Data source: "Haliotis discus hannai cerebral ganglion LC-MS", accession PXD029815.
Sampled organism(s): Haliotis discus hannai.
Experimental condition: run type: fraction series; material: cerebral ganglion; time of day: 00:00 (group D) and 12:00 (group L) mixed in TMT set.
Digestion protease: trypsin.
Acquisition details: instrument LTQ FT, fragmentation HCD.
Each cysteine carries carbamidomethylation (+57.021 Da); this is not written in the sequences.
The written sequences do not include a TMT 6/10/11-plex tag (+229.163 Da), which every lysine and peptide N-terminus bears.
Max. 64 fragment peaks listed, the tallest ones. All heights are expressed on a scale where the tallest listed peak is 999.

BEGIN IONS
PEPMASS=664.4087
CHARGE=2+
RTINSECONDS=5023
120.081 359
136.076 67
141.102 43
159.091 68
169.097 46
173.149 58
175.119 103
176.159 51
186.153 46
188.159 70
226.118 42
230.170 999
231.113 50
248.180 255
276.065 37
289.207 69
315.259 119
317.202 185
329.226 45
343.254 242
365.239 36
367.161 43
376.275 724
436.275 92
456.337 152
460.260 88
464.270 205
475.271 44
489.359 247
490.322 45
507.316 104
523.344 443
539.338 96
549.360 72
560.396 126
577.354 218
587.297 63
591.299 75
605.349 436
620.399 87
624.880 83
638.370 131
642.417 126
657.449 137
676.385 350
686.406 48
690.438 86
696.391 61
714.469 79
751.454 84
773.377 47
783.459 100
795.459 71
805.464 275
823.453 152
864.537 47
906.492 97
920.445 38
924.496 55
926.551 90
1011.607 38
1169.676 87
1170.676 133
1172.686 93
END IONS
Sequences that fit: {"SFLLDFK": "90%"}
Backbone bonds with an ion: 6 of 6
Stretches of unproven order: none
Identified fragments: imm F = 120.08; tag ion = 230.17; a(1) = 289.21; b(1) = 317.20; y(1) = 376.28; a(2) = 436.28; b(2) = 464.27; y(2) = 523.34; a(3) = 549.36; b(3) = 577.35; y(3) = 638.37; b(4) = 690.44; y(4) = 751.45; b(5) = 805.46; y(5) = 864.54; y(6) = 1011.61